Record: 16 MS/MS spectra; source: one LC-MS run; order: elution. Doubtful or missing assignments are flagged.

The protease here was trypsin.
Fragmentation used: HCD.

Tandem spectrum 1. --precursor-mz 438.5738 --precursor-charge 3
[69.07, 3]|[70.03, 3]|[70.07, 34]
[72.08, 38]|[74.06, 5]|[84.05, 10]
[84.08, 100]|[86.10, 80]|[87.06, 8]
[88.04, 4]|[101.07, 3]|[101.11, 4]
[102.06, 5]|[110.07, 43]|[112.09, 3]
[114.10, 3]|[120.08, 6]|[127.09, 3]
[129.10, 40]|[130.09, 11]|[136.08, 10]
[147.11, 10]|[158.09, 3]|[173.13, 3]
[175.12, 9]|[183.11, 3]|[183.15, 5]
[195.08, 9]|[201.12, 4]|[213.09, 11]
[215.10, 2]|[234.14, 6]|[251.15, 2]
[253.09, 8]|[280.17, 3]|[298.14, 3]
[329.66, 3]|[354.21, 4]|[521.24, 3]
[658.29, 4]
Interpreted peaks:
y1 +K 147.11
y1(2+) 74.06
y2 +S 234.14
y6(2+) 329.66
y1-18 129.10
y1-17 130.09
a1 101.11
immonium V 72.08
immonium K-17 84.08
immonium L/I 86.10
immonium D 88.04
immonium H 110.07
Match: KVDSLIHDATSK [0.90]
Bond coverage: 3 of 11; Observed mass: 1312.700 Da

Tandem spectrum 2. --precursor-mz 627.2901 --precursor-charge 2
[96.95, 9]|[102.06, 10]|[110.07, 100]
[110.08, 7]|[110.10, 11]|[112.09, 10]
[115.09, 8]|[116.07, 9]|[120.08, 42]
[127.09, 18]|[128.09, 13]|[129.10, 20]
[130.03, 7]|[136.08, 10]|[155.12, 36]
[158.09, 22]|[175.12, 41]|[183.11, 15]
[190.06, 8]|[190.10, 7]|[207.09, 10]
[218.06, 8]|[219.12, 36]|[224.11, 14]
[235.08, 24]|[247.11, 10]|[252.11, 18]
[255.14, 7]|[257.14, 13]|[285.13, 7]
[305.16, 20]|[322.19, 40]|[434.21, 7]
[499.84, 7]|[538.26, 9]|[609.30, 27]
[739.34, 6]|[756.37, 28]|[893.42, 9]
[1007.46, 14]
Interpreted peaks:
y1 +R 175.12
y2 +F 322.19
y4 +SE 538.26
y5 +A 609.30
y6 +F 756.37
y7 +H 893.42
y8 +N 1007.46
b2 +M(+15.99)V 247.11
y1-17 158.09
y2-17 305.16
y6-17 739.34
b2-64 183.11
b4-64 434.21
a2 219.12
NH-28 internal 224.11
NH internal 252.11
HF-28 internal 257.14
HF internal 285.13
immonium E 102.06
immonium H 110.07
immonium R-17 112.09
immonium F 120.08
Match: M(+15.99)VNHFASEFR [0.99]
Bond coverage: 7 of 9; Observed mass: 1252.566 Da

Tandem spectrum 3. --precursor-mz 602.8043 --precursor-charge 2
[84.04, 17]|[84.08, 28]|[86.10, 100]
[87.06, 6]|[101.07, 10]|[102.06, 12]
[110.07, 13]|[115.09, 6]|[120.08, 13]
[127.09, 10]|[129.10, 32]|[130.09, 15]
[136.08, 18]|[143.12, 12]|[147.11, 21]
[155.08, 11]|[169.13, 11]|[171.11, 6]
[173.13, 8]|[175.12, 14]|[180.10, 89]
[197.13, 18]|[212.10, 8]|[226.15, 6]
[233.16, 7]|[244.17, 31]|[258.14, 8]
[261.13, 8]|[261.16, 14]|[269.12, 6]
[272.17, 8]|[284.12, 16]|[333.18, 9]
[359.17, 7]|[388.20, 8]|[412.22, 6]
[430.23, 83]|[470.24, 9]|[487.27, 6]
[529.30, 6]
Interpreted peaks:
y1 +K 147.11
y3 +GE 333.18
y4 +P 430.23
y5 +V 529.30
b2 +IM(+15.99) 261.13
y1-18 129.10
y1-17 130.09
y2-18 258.14
y4-18 412.22
b2-64 197.13
GPN internal 269.12
PGE internal 284.12
PNF internal 359.17
immonium E-18 84.04
immonium K-17 84.08
immonium L/I 86.10
immonium N 87.06
immonium E 102.06
immonium F 120.08
Match: IM(+15.99)GPNFVPGEK [0.60]
Observed mass: 1203.594 Da

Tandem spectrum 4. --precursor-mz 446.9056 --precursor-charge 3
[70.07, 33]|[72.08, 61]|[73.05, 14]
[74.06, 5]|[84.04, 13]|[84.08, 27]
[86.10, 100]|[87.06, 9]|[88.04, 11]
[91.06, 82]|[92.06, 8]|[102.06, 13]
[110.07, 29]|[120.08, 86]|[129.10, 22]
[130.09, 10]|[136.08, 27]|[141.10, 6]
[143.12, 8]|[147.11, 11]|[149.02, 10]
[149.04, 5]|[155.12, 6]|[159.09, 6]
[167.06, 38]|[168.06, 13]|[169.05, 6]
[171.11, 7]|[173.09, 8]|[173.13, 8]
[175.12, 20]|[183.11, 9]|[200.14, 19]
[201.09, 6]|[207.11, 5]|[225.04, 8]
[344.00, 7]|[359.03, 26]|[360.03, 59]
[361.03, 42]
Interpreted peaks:
y1 +K 147.11
y1(2+) 74.06
y1-18 129.10
y1-17 130.09
a1 87.06
a2 200.14
immonium V 72.08
immonium E-18 84.04
immonium K-17 84.08
immonium L/I 86.10
immonium D 88.04
immonium E 102.06
immonium H 110.07
Match: NLVAELNDVHSK [0.60]
Observed mass: 1337.695 Da

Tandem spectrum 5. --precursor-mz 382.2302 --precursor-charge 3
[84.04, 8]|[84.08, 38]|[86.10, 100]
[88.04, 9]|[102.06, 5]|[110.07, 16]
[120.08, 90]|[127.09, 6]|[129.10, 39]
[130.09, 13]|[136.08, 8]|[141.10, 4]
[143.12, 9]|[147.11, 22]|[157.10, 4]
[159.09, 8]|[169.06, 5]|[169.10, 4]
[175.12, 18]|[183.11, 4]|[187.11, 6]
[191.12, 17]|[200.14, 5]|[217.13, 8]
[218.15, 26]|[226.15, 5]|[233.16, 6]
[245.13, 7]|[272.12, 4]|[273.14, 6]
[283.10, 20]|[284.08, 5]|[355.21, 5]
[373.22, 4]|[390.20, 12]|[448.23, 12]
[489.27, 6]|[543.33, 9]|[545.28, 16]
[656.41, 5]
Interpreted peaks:
y1 +K 147.11
y2 +A 218.15
y4 +GD 390.20
y5 +V 489.27
b2 +KP 226.15
b3 +F 373.22
b5 +LG 543.33
b6 +L 656.41
y1-18 129.10
y1-17 130.09
y2-18 200.14
b3-18 355.21
VG internal 157.10
PF-28 internal 217.13
PF internal 245.13
VGD internal 272.12
immonium K-17 84.08
immonium L/I 86.10
immonium D 88.04
immonium F 120.08
Match: KPFLGLVGDAK [0.99]
Bond coverage: 7 of 10; Observed mass: 1143.669 Da

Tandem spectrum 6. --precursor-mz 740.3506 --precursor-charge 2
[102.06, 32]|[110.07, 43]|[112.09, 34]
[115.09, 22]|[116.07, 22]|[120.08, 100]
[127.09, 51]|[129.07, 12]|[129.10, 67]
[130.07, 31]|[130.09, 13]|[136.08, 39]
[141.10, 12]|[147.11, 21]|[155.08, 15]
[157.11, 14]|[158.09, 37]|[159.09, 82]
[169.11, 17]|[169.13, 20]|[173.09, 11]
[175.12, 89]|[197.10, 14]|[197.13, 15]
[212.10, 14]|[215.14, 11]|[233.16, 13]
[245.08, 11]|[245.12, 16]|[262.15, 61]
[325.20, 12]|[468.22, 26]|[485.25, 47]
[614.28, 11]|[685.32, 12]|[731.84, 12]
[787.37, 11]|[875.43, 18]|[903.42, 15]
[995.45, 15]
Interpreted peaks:
y1 +R 175.12
y2 +S 262.15
y8 995.45
b5 485.25
b6 +E 614.28
b7 +A 685.32
b9 +FA 903.42
y1-18 157.11
y1-17 158.09
y2-17 245.12
b2-17 197.10
b5-17 468.22
a9 875.43
prec-17(2+) 731.84
DE internal 245.08
immonium E 102.06
immonium R-17 112.09
immonium F 120.08
immonium W 159.09
Match: RGGVDEAFAWESR [0.99]
Bond coverage: 6 of 12; Observed mass: 1478.687 Da

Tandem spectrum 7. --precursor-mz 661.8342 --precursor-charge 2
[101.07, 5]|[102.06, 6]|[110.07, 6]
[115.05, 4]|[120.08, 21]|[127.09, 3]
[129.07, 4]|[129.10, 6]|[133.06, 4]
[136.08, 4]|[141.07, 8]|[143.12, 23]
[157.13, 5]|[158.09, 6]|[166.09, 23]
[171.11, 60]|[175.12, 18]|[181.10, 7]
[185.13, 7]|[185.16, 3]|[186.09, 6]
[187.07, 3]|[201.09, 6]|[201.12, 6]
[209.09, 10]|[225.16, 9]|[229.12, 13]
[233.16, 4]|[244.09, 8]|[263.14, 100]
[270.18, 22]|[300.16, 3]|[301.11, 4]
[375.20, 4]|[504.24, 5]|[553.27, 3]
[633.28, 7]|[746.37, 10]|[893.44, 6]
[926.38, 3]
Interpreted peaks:
y1 +R 175.12
y5 553.27
y8 +DEE 926.38
b2 +LA 185.13
y1-17 158.09
a2 157.13
immonium E 102.06
immonium F 120.08
Match: LAIVDEEGSSFR [0.90]
Bond coverage: 4 of 11; Observed mass: 1321.654 Da
Probable co-eluting peptide: GGADQFIEEAER, 2+, precursor 661.31. Ions: b2 115.05, b3 186.09, b4 301.11, y3 375.20, y4 504.24, y5 633.28, y6 746.37, y7 893.44

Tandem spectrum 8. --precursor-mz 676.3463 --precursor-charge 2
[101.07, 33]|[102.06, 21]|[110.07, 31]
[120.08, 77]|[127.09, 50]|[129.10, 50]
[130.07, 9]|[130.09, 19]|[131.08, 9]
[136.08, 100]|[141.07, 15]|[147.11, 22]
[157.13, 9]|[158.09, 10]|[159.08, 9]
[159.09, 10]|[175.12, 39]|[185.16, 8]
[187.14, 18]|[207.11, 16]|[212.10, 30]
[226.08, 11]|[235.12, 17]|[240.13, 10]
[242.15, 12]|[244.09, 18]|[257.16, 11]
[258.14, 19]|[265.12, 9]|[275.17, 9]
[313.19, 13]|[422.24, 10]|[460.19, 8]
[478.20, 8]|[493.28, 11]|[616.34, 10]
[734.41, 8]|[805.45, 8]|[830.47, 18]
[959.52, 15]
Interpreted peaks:
y1 +R 175.12
y5 616.34
y7 +TL 830.47
y8 +E 959.52
b2 +AS 159.08
y1-17 158.09
y2-17 257.16
b2-18 141.07
b3-18 212.10
a2 131.08
immonium E 102.06
immonium Y 136.08
Match: ASAYETLNEVVR [0.90]
Bond coverage: 5 of 11; Observed mass: 1350.678 Da

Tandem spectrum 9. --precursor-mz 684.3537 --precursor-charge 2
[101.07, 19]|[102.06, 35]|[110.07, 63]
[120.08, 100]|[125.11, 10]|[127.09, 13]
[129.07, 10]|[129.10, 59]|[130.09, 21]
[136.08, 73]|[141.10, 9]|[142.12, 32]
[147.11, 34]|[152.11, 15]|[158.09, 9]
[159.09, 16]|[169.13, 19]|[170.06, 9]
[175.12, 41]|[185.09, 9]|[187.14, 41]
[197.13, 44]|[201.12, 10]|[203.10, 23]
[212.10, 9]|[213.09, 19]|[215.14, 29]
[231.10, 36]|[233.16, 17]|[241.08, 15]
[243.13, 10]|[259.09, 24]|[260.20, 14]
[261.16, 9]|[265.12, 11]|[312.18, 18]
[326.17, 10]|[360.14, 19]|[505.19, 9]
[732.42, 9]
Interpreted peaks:
y1 +K 147.11
y2 +L 260.20
y6 732.42
b2 +LT 215.14
y1-18 129.10
y1-17 130.09
b2-18 197.13
b3-18 326.17
a2 187.14
TEE internal 360.14
immonium E 102.06
immonium Y 136.08
Match: LTEEYTEELLK [0.90]
Bond coverage: 4 of 10; Observed mass: 1366.693 Da

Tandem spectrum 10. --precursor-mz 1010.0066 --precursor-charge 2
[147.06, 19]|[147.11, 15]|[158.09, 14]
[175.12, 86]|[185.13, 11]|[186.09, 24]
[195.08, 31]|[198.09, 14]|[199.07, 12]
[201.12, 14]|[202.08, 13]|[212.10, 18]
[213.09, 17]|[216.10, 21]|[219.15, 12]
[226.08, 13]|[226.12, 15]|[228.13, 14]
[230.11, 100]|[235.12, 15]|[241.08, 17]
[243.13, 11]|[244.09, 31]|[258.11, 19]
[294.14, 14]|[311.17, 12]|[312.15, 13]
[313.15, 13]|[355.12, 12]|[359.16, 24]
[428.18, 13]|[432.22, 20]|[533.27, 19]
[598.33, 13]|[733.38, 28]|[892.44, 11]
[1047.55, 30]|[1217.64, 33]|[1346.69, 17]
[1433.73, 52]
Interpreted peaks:
y1 +R 175.12
y4 +GAE 432.22
y5 +T 533.27
y7 +SL 733.38
y10 +SNI 1047.55
y12 +GI 1217.64
y13 +E 1346.69
y14 +S 1433.73
b2 +TQ 230.11
b3 +E 359.16
y1-17 158.09
b2-18 212.10
b2-17 213.09
IS internal 201.12
SN internal 202.08
EN-28 internal 216.10
EN-18 internal 226.08
NI internal 228.13
EN internal 244.09
QE internal 258.11
Match: TQENISEGISNISLTGAER [0.99]
Bond coverage: 10 of 18; Observed mass: 2017.999 Da

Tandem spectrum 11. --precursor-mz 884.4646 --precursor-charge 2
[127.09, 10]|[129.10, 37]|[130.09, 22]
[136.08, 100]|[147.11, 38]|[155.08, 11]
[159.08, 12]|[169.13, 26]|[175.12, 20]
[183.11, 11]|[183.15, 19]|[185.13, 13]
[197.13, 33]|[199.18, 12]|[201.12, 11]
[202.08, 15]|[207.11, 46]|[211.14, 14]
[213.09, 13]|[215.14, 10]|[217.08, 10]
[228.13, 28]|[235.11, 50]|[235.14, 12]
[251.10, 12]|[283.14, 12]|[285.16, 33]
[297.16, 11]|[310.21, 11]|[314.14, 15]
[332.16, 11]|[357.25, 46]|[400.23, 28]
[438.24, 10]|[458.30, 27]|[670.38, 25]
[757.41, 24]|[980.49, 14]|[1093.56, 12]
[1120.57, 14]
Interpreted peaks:
y1 +K 147.11
y3 +PL 357.25
y4 +T 458.30
y6 +PD 670.38
y7 +S 757.41
b2 +YA 235.11
y1-18 129.10
y1-17 130.09
a2 207.11
IS-18 internal 183.11
PL-28 internal 183.15
AI internal 185.13
IS internal 201.12
NS internal 202.08
PL internal 211.14
PD internal 213.09
DT internal 217.08
IN internal 228.13
SY internal 251.10
PDT internal 314.14
immonium Y 136.08
Match: YAINSVSYISPDTPLK [0.90]
Bond coverage: 6 of 15; Observed mass: 1766.915 Da

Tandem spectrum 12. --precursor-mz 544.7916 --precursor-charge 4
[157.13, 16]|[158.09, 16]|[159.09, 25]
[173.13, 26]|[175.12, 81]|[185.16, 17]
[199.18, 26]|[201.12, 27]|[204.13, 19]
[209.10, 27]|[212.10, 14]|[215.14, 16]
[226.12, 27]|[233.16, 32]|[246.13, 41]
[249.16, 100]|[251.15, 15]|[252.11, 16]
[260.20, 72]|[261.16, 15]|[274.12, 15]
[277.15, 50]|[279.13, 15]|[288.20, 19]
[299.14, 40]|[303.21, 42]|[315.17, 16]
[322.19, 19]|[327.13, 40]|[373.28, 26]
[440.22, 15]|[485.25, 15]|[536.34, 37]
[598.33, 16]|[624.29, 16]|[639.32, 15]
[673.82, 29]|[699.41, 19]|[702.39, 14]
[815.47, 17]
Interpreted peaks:
y2 +LK 260.20
y3 +I 373.28
y4 +Y 536.34
y5 +Y 699.41
b2 +YL 277.15
b4 +AH 485.25
b5 +L 598.33
b12(2+) 639.32
b13-18(2+) 673.82
a2 249.16
LAH internal 322.19
LYY internal 440.22
Match: YLAHLIGHEGEGSLYYILK [0.90]
Bond coverage: 8 of 18; Observed mass: 2175.137 Da

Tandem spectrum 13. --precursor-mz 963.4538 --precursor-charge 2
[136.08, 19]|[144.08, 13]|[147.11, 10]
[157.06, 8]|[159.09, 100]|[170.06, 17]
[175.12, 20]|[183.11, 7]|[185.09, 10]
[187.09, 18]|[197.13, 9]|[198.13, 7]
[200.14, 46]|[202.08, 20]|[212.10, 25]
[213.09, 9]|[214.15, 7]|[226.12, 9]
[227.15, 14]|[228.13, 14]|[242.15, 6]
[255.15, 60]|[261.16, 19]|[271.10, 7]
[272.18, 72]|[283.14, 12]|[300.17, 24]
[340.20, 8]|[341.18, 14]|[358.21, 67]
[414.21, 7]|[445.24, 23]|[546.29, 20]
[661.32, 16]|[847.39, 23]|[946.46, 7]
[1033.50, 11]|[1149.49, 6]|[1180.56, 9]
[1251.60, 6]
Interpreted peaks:
y1 +K 147.11
y2 +N 261.16
y3 +P 358.21
y4 +S 445.24
y5 +T 546.29
y6 +D 661.32
y7 +W 847.39
y8 +V 946.46
y9 +S 1033.50
y10 +F 1180.56
y11 +A 1251.60
b2 +WL 300.17
b3 +N 414.21
y3-18 340.20
y3-17 341.18
a2 272.18
SP internal 185.09
NS internal 202.08
PN internal 212.10
LN internal 228.13
immonium W 159.09
Match: WLNSSSAFSVWDTSPNK [0.99]
Bond coverage: 13 of 16; Observed mass: 1924.893 Da

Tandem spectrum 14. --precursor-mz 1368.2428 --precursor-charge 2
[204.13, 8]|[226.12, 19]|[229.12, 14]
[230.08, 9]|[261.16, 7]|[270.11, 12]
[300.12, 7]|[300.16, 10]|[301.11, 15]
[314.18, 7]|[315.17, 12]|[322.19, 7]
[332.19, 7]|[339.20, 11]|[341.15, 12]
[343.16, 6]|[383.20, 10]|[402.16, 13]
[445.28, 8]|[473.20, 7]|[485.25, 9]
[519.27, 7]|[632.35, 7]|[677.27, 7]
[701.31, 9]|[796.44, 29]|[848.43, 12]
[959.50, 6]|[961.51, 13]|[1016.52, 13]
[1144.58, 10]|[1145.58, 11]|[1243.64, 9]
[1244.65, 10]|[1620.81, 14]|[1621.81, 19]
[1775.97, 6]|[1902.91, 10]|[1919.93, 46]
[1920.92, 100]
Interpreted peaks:
y2 +GK 204.13
y3 +Q 332.19
y4 +I 445.28
b8 848.43
b9 +L 961.51
b18(2+) 959.50
y3-18 314.18
y3-17 315.17
Match: TIDPNGLHLPSYSPSPQLIFIIQGK [0.90]
Bond coverage: 6 of 24; Observed mass: 2734.471 Da
Probable co-eluting peptide: LDATANDIPSDTFEVQGYPTLYFR, 2+, precursor 1367.16. Ions: b2 229.12, b3 300.16, y2 322.19, y3 485.25, b7 701.31, y6 796.44, y8 1016.52, y9 1144.58, y10 1243.64, y13 1620.81

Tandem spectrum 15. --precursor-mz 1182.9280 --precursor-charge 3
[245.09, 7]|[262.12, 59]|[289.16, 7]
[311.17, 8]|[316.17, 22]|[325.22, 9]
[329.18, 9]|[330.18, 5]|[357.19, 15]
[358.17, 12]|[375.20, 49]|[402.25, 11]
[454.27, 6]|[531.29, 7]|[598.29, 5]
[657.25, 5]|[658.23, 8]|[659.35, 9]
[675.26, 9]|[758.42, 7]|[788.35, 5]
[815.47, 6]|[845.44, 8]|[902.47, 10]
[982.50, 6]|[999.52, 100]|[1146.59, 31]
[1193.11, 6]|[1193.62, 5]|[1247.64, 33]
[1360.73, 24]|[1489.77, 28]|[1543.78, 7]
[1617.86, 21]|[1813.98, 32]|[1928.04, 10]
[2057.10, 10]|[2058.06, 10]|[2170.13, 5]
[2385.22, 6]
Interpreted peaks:
y2 +NR 289.16
y3 +I 402.25
y4 +E 531.29
y5 +Q 659.35
y5(2+) 330.18
y6 +V 758.42
y7 +S 845.44
y8 +G 902.47
y9 +P 999.52
y10 +F 1146.59
y11 +T 1247.64
y12 +L 1360.73
y13 +E 1489.77
y14 +K 1617.86
y16 +PV 1813.98
y17 +N 1928.04
y19 +IE 2170.13
y21 +SQ 2385.22
b2 +NF 262.12
b3 +L 375.20
y9-17 982.50
b2-17 245.09
b3-18 357.19
b3-17 358.17
NPV internal 311.17
PVK internal 325.22
ISQ internal 329.18
PVKE internal 454.27
PGSVQE internal 598.29
Match: NFLSGSDDNVISQIENPVKELTFPGSVQEINR [0.99]
Bond coverage: 19 of 31; Observed mass: 3545.762 Da

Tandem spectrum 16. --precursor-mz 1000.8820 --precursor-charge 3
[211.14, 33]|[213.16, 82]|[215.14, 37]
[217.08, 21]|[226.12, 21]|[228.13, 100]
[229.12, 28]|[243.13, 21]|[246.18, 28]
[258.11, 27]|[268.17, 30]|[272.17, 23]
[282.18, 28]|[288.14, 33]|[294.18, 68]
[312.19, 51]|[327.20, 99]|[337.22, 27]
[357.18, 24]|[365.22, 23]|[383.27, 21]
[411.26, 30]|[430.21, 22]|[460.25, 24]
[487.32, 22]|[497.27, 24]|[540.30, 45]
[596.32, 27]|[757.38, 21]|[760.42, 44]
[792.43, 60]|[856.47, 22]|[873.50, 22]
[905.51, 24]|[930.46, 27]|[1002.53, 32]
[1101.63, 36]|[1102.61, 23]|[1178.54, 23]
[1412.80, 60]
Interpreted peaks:
y2 +VK 246.18
y5 +AAV 487.32
y8 +SAD 760.42
y9 +I 873.50
y11 +VE 1101.63
y14 +PTI 1412.80
b2 +IV 213.16
b6-18 497.27
ADA internal 258.11
PTI-18 internal 294.18
PTI internal 312.19
DAAV internal 357.18
NFVV internal 460.25
PTIVE internal 540.30
Match: IVTGGSVLESEGNFVVPTIVEISADAAVVK [0.90]
Bond coverage: 7 of 29; Observed mass: 2999.624 Da